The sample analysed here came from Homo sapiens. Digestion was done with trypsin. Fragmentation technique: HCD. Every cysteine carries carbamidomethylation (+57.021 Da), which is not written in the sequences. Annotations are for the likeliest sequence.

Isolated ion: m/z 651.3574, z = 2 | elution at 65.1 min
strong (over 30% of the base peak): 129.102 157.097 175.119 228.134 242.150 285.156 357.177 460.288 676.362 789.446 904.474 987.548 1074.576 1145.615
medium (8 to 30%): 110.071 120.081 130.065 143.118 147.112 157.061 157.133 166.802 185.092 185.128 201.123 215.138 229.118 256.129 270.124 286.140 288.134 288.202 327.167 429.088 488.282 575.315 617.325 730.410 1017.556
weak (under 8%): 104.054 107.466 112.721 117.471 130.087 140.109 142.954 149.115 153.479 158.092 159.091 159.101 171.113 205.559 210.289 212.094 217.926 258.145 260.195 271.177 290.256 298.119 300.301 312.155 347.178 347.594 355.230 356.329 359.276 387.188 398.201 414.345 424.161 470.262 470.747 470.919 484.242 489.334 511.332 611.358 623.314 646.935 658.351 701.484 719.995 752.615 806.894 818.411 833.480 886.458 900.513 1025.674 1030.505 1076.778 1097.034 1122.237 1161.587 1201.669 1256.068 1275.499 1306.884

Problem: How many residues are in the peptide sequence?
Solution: Peptide length = 12 residues.

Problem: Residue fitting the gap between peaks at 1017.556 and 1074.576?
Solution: gap=57.020; residue=glycine (G); residue mass=57.021

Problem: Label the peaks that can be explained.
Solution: y1 +R at 175.12; y2 +L at 288.20; y4 +AT at 460.29; y5 +D at 575.32; y6 +T at 676.36; y7 +I at 789.45; y8 +D at 904.47; y9 +L at 1017.56; y10 +G at 1074.58; y11 +A at 1145.62; b1 +[Carbamyl]-L at 157.10; b2 +A at 228.13; b3 +G at 285.16; y1-NH3 at 158.09; y2-NH3 at 271.18; y6-H2O at 658.35; y8-H2O at 886.46; a1 at 129.10; internal-GL-CO at 143.12; internal-GL at 171.11; internal-LD-CO at 201.12; internal-IT at 215.14; internal-LD at 229.12; internal-AGL at 242.15; internal-GLD at 286.14; internal-AGLD at 357.18

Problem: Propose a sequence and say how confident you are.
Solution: [Carbamyl]-LAGLDITDATLR (99%)